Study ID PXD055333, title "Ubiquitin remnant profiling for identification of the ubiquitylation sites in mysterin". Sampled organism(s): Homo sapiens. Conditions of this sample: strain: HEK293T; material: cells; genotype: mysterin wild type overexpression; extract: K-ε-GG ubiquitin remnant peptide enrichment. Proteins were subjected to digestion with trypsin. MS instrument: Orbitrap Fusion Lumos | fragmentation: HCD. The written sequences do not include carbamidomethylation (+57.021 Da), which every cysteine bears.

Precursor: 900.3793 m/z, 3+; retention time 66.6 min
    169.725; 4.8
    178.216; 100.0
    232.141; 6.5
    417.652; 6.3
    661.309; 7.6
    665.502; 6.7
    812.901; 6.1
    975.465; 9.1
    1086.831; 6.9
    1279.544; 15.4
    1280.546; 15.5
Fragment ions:
- y2, 232.141
- y5, 661.309
- y9, 975.465
- y12, 1279.544
- y12+i, 1280.546
Leading candidate: DCDSEWK(gg)GSQIGSCGTGVQWDGR [about even, 60%]; another sequence or form [about even, 40%]